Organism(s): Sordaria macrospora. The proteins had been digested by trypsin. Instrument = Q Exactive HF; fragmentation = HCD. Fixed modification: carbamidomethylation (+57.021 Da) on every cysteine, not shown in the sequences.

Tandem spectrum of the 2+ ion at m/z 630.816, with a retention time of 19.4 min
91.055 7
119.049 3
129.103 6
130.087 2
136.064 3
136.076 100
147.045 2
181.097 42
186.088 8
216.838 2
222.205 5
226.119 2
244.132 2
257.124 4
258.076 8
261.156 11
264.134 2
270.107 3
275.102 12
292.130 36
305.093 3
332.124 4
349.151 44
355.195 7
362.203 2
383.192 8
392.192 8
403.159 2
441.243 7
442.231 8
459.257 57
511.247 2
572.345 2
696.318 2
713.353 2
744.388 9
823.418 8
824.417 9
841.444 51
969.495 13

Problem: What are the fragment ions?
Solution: y2 +NK at 261.156, y3 +T at 362.203, y4 +P at 459.257, y5 +L at 572.345, y7 +N[+0.9840]G at 744.388, y8 +P at 841.444, y10 +GA at 969.495, b2 +YQ at 292.130, b3 +G at 349.151, y1-H2O at 129.103, y1-NH3 at 130.087, y2-NH3 at 244.132, y4-H2O at 441.243, y4-NH3 at 442.231, y8-NH3 at 824.417, b2-NH3 at 275.102, b3-NH3 at 332.124, b4-NH3 at 403.159, a2 at 264.134, int QG at 186.088, int GAP at 226.119, int QGA at 257.124, int PN[+0.9840]G at 270.107, int PN[+0.9840]GL at 383.192, imm Y at 136.076

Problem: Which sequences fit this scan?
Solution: YQGAPN[+0.9840]GLPTNK
How sure: 0.95

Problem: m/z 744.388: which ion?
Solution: The peak at m/z 744.388 is assigned to y7, which represents the last 7 residues (NGLPTNK), charge 1+.